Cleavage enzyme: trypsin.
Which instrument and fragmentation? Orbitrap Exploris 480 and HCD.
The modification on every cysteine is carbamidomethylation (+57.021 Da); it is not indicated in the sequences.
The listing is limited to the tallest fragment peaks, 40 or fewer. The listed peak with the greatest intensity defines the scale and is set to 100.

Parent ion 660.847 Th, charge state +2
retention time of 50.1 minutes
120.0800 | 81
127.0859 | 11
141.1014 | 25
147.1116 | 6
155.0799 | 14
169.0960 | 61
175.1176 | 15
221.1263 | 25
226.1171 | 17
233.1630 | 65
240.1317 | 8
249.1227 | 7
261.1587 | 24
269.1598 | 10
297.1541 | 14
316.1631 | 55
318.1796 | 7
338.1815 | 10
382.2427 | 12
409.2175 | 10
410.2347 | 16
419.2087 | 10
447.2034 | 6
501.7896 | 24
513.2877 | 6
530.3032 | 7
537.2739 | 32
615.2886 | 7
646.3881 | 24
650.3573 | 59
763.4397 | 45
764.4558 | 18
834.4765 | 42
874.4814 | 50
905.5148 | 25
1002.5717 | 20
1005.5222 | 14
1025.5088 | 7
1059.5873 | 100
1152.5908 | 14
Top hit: PAFMPMPAFALK
Est. probability: 85%
Alternative assignments: none of these 15%
Chemical formula: C64H97N13O13S2
Explained intensity: 35%
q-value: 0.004
Precursor neutral mass: 1319.679 Da
Order taken from the database: P1-A2, P5-M6, P7-L11
Ions assigned:
| m/z | ion |
|---|---|
| 120.0800 | Imm-F |
| 141.1014 | a2 |
| 147.1116 | y1 |
| 169.0960 | b2 |
| 316.1631 | b3 |
| 419.2087 | a4 |
| 447.2034 | b4 |
| 615.2886 | internal-PMPAFA |
| 646.3881 | y6 |
| 874.4814 | y8 |
| 1005.5222 | y9 |
| 1152.5908 | y10 |